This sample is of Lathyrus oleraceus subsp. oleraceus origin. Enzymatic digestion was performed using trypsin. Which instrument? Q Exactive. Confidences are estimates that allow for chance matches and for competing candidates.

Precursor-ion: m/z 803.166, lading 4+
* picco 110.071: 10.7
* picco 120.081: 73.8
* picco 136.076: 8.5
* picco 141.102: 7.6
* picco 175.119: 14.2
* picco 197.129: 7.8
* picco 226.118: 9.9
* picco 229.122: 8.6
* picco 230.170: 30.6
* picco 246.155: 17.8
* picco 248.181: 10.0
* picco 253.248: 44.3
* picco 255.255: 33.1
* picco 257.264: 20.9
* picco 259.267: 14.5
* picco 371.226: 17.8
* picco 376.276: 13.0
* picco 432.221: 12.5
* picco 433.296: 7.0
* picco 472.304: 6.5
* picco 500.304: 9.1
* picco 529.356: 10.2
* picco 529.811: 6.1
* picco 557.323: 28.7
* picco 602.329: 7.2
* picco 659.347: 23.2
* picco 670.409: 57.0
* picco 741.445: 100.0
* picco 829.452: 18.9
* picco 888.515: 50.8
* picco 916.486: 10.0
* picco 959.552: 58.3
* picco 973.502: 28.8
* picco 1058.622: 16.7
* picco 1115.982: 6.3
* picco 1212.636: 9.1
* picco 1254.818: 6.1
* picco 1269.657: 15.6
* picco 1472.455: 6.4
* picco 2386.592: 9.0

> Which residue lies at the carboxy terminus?
Arginine, R.

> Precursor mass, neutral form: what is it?
It comes to 3208.635 Da, via (m/z − 1.00728) × 4.

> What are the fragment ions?
y1 (175.119) | y2 (246.155) | y4 (432.221) | y6 (602.329) | y7 (659.347) | y9 (829.452) | y10 (916.486) | y11 (973.502) | y14 (1212.636) | y15 (1269.657) | b3 (500.304) | b4 (557.323) | b5 (670.409) | b6 (741.445) | b7 (888.515) | b8 (959.552) | b9 (1058.622) | a3 (472.304) | GPA internal (226.118) | imm(F) (120.081) | intact tag (230.170)

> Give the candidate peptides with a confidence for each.
  [TMT6plex]-NGVGLAFAVMGMTSFLDGPAAGSGLGAVGEAR: almost certain

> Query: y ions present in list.
y1, y2, y4, y6, y7, y9, y10, y11, y14 and y15.